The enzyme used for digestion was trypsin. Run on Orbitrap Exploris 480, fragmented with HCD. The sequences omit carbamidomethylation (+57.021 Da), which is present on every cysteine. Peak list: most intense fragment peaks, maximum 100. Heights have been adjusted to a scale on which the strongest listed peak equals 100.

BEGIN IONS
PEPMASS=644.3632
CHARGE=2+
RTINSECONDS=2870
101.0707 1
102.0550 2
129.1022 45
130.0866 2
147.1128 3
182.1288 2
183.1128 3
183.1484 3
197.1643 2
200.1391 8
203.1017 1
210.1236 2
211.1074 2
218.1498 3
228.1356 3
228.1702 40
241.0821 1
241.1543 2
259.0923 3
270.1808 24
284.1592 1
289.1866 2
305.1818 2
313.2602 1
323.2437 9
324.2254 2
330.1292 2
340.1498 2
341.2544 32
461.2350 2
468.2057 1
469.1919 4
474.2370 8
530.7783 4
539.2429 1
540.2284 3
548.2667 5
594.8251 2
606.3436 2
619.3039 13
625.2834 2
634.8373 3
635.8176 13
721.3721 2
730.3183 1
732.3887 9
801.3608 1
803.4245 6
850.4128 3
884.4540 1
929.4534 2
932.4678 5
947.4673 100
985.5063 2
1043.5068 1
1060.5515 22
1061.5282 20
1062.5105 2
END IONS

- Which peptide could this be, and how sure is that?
  - VKIPEDTTVSAK (near certain, 99%)

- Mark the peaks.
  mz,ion
947.4673,y9
129.1022,y1-H2O
228.1702,b2
341.2544,b3
1060.5515,y10
323.2437,b3-H2O
200.1391,y2-H2O
474.2370,y9++
530.7783,y10++
147.1128,y1
218.1498,y2
850.4128,y8
606.3436,y6
324.2254,b3-NH3
721.3721,y7
594.8251,y11++
929.4534,y9-H2O
305.1818,y3
102.0550,imm E
130.0866,y1-NH3
313.2602,a3
203.1017,internal TT

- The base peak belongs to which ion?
  The m/z 947.4673 peak is y9, meaning the last 9 residues (PEDTTVSAK), charge 1+.

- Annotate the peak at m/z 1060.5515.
  Ion y10 is the peak at m/z 1060.5515: the last 10 residues (IPEDTTVSAK), charge 1+.